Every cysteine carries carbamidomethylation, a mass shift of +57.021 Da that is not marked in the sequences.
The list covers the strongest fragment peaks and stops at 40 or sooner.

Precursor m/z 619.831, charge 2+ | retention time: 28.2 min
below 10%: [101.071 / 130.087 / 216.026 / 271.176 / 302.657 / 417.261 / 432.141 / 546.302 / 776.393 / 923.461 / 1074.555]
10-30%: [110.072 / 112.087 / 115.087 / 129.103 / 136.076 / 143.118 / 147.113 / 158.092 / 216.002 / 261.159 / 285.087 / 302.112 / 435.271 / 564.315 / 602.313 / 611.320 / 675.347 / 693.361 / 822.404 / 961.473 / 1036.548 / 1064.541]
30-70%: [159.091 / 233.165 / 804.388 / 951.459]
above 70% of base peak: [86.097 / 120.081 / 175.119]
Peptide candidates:
- FLREEEFLR (99%)
Cleavages seen: 7 of 8 | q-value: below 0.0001 | Protein match: Expressed conserved protein (EmuJ_000470500, A0A068Y2Z9) | Residues: 190-198 | Measured neutral mass: 1237.647 Da | Order not shown by the fragments: F1-L2
Annotation: y1 175.119, y3 435.271, y4 564.315, y5 693.361, y6 822.404, b2 261.159, b3 417.261, b4 546.302, b5 675.347, b6 804.388, b7 951.459, b8 1064.541, y1-NH3 158.092, y2-NH3 271.176, y7-NH3 961.473, y8-NH3 1074.555, a2 233.165, a6 776.393, a7 923.461, a8 1036.548, parent-NH3²⁺ 611.320, L/I immonium 86.097, R-NH3 immonium 112.087, F immonium 120.081

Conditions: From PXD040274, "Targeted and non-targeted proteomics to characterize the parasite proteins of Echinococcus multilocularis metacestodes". The sample comes from Echinococcus multilocularis. Sample details: material: metacestode vesicle tissue; method: nanoLC C18, Q Exactive, data-dependent label-free. Proteins were subjected to digestion with trypsin. Peptides were fragmented with HCD.